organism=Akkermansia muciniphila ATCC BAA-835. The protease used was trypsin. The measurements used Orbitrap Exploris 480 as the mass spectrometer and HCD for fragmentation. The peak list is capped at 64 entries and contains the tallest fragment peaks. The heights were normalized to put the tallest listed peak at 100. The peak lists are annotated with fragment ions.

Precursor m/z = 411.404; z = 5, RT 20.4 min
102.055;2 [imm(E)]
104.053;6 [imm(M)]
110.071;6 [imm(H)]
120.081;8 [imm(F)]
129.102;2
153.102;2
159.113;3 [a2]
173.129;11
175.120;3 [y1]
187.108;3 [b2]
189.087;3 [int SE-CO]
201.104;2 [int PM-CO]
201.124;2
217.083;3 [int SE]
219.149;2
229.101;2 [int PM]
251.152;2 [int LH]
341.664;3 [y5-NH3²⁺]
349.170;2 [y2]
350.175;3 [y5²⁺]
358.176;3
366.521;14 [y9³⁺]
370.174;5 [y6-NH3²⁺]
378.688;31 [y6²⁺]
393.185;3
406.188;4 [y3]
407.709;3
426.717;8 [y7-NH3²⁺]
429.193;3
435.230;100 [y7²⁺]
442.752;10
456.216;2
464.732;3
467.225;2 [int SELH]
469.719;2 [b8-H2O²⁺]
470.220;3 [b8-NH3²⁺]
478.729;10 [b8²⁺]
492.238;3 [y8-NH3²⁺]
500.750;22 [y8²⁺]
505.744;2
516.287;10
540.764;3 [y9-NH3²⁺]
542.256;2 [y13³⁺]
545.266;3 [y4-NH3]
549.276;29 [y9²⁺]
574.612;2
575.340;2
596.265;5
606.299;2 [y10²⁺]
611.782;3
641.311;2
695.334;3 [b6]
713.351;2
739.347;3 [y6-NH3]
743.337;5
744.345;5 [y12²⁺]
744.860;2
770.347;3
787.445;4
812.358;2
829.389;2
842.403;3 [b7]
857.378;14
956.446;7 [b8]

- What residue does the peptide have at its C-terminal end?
  R, that is, arginine.

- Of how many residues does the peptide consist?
  Peptide length = 17 residues.

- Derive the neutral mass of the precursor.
  2051.984 Da, where the mass equals 5 times (m/z − 1.00728).

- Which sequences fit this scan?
  VSELHEFNPMLGHRGC[+71.0371]R 0.90

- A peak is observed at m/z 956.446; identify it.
  The identity of the m/z 956.446 peak is b8: the first 8 residues (VSELHEFN), charge 1+.

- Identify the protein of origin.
  Pyruvate, phosphate dikinase (Amuc_1974, B2UNS1), residues 692 to 708.